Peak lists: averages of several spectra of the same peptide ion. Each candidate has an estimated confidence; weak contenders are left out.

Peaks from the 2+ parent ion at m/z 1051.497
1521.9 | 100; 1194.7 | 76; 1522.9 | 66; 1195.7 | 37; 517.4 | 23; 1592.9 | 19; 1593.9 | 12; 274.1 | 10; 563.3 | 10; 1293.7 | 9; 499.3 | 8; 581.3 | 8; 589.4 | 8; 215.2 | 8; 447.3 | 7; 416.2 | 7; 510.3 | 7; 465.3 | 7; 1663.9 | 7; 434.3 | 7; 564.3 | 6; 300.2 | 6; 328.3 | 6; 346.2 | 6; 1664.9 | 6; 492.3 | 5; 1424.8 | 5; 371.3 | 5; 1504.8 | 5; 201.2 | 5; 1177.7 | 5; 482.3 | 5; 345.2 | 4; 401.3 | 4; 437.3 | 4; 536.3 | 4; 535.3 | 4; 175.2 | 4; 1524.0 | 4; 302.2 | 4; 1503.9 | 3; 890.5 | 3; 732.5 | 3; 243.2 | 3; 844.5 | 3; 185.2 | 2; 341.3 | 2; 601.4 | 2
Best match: M(+15.99)GSFAAPMVPMTYISGVGNR
How sure: probable
Modifications: oxidation on M1; Elemental formula: C91H144N24O27S3; Intensity explained: 76%; Bond coverage: 9 of 19
Peak identities: 1521.9 [y(14)]; 1194.7 [y(11)]; 1522.9 [y(14)+i]; 1195.7 [y(11)+i]; 1592.9 [y(15)]; 1593.9 [y(15)+i]; 274.1 [b(3)-H2O]; 563.3 [b(6)-H2O]; 1293.7 [y(12)]; 581.3 [b(6)]; 589.4 [y(6)]; 510.3 [b(5)]; 1663.9 [y(16)]; 328.3 [y(3)-H2O]; 346.2 [y(3)]; 1664.9 [y(16)+i]; 492.3 [b(5)-H2O]; 1424.8 [y(13)]; 1504.8 [y(14)-NH3]; 1177.7 [y(11)-NH3]; 482.3 [a(5)]; 175.2 [y(1)]; 1503.9 [y(14)-H2O]; 890.5 [b(9)-H2O]

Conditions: Taxonomy: Zea mays. Fragmentation method: HCD. The fragment scans are low resolution (about ±0.5 m/z).